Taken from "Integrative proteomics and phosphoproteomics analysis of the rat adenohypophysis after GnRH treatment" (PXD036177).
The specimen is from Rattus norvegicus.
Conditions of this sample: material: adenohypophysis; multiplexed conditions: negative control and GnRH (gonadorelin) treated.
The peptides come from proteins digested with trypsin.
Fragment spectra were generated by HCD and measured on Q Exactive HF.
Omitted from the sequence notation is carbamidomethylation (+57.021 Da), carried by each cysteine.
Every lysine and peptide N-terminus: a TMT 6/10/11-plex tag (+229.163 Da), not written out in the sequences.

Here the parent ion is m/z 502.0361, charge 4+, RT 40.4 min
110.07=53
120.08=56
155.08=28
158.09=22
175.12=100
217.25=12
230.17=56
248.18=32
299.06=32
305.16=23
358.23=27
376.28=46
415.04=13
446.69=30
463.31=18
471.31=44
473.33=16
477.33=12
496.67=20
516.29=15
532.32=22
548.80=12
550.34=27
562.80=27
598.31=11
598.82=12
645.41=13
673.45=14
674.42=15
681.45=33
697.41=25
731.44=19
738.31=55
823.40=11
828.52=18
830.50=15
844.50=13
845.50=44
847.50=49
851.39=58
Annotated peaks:
376.28  y1 +K
463.31  y2 +S
550.34  y3 +S
697.41  y4 +F
562.80  b7++
598.31  b8++ +A
532.32  y3-H2O
110.07  H immonium
120.08  F immonium
230.17  cleaved tag
598.82  b8++ M+1
Top hit: YAIHCIHAIFSSK
Estimated probability: 99%
PTMs: only the fixed ones
Formula: C87[13C]8H147N21[15N]2O22S
Calculated monoisotopic mass: 2004.1021 Da
Error: +6.6 ppm
Matched intensity: 31%
Backbone bonds with an ion: 6 of 12
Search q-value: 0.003
Order not fixed by the main ion series: Y1-H7